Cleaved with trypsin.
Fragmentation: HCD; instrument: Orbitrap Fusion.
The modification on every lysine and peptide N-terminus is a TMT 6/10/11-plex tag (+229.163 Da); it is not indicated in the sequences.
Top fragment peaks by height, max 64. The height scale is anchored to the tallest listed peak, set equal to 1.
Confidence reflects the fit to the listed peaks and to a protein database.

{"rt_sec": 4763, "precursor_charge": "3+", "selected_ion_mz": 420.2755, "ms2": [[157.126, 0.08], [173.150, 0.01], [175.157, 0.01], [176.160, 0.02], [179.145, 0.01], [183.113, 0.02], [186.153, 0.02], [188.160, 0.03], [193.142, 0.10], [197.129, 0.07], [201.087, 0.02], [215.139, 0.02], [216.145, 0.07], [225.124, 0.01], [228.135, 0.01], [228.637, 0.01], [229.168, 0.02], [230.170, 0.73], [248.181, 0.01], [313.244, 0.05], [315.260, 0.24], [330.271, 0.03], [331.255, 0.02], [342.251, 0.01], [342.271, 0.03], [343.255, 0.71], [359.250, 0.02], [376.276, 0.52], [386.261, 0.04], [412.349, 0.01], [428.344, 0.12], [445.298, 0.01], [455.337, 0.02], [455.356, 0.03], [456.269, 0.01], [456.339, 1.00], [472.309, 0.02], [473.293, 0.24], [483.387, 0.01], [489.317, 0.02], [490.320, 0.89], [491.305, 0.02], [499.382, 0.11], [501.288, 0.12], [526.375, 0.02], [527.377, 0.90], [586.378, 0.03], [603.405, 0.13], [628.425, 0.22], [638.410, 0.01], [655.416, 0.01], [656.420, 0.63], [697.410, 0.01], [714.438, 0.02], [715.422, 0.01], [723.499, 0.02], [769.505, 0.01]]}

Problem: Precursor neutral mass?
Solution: It is 1257.805 Da, since (m/z − 1.00728) × 3 gives that value.

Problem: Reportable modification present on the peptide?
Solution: Nope.

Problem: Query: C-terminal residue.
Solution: K, that is, lysine.

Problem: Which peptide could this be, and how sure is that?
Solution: LLAELNK, probability 99%

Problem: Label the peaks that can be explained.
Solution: 201.087 [internal AE], 228.135 [internal LN], 230.170 [intact tag], 315.260 [a1], 343.255 [b1], 359.250 [y1-NH3], 376.276 [y1], 428.344 [a2], 456.339 [b2], 472.309 [y2-H2O], 473.293 [y2-NH3], 490.320 [y2], 499.382 [a3], 527.377 [b3], 586.378 [y3-NH3], 603.405 [y3], 628.425 [a4], 638.410 [b4-H2O], 656.420 [b4], 714.438 [y4-H2O], 715.422 [y4-NH3], 769.505 [b5]

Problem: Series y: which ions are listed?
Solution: y1, y2 and y3.